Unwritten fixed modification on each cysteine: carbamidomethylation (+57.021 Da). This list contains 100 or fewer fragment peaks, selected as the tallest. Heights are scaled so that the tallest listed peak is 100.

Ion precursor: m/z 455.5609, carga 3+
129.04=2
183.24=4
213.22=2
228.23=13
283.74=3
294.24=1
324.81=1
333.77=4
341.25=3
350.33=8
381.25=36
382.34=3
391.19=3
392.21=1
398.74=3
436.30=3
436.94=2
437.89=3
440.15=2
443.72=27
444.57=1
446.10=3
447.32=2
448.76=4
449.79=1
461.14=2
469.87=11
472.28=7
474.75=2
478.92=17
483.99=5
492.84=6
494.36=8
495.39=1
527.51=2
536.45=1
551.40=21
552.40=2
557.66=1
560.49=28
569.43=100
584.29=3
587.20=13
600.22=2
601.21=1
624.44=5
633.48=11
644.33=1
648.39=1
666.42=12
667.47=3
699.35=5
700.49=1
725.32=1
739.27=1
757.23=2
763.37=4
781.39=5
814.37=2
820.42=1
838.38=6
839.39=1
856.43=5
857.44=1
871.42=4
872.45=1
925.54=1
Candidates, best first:
1. VKPDSGDDGISFK	99%
Mods: none
Theoretical neutral mass: 1363.6620 Da
Bond coverage: 9 of 12
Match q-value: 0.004
Residues whose order the peaks leave open: P3-D4, S11-K13
Assignments: 228.23: b2+; 283.74: b6-H2O++; 333.77: y6++; 341.25: b7-H2O++; 350.33: b7++; 381.25: y3+; 382.34: y3+ iso1; 391.19: y7++; 398.74: b8-H2O++; 436.30: b9++; 440.15: b4+; 492.84: b10++; 494.36: y4+; 495.39: y4+ iso1; 551.40: y5+; 552.40: y5+ iso1; 560.49: y11-H2O++; 569.43: y11++; 584.29: b6+; 624.44: y12-H2O++; 633.48: y12++; 666.42: y6+; 667.47: y6+ iso1; 699.35: b7+; 700.49: b7+ iso1; 763.37: y7-H2O+; 781.39: y7+; 814.37: b8+; 838.38: y8+; 839.39: y8+ iso1; 871.42: b9+; 872.45: b9+ iso1

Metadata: The biological material was derived from Arabidopsis thaliana. Experimental condition: material: recombinant phototropin2 protein. The digesting enzyme was trypsin. The experiment used LTQ Orbitrap as its mass spectrometer. The fragment scans are low resolution (about ±0.5 m/z).